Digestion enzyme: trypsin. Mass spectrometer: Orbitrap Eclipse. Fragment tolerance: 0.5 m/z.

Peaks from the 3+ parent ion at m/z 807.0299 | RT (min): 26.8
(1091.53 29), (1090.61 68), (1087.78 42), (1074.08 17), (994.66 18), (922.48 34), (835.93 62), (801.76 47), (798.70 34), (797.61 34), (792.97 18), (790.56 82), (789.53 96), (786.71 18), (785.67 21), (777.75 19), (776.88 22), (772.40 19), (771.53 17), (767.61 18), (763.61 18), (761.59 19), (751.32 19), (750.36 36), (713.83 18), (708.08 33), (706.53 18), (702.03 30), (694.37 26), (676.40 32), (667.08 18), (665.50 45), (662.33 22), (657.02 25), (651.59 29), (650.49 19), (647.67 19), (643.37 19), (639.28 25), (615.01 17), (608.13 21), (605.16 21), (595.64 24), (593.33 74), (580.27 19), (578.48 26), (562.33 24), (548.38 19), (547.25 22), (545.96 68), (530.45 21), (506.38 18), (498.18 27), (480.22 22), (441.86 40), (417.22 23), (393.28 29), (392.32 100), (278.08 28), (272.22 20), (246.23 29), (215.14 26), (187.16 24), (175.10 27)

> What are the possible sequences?
#1 RRPEEDVLC[+57.0215]SSPAGDSC[+57.0215]QEAR, probability 0.99

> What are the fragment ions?
175.10 is y1 | 246.23 is y2 | 750.36 is y6 | 922.48 is y8 | 1090.61 is y10 | 545.96 is y10++ | 441.86 is b7++ | 578.48 is b9++ | 665.50 is b11++ | 713.83 is b12++ | 1087.78 is b19++ | 650.49 is b5-H2O | 392.32 is b6++ or b3-H2O | 751.32 is y6 13C | 1091.53 is y10 13C

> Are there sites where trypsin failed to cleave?
1 missed, following R1.

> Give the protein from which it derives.
Transmembrane protein (TGME49_318370, S8FCN9), residues 283 to 303.

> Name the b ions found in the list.
b7, b9, b11, b12 and b19.